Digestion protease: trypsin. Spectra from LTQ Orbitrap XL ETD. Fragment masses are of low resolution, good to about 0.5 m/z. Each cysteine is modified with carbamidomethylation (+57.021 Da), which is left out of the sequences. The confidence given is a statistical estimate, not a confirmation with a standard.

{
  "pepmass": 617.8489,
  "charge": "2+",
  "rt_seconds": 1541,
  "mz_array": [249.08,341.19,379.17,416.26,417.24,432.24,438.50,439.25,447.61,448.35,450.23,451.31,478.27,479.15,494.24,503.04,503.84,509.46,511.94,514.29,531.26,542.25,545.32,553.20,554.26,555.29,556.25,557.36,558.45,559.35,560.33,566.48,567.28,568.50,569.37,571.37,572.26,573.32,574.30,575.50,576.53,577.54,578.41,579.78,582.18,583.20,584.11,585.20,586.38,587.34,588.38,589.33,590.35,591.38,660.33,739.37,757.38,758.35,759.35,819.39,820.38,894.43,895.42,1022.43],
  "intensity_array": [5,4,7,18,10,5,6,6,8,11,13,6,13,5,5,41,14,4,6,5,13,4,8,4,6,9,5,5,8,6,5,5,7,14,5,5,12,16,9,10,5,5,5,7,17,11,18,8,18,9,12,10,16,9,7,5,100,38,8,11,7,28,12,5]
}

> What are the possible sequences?
- VLQHPEDKIR (firm)

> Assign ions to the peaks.
341.19 = b3+, 379.17 = y6++, 416.26 = y3+, 450.23 = a4+, 478.27 = b4+, 479.15 = b4+ isotope, 503.04 = y8-H2O++, 514.29 = y4-NH3+, 531.26 = y4+, 557.36 = b5-H2O+, 568.50 = y9++, 660.33 = y5+, 739.37 = y6-H2O+, 757.38 = y6+, 758.35 = y6+ isotope, 819.39 = b7+, 820.38 = b7+ isotope, 894.43 = y7+, 895.42 = y7+ isotope, 1022.43 = y8+

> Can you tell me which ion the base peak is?
The ion y6+ accounts for m/z 757.38: the last 6 residues (PEDKIR), charge 1+.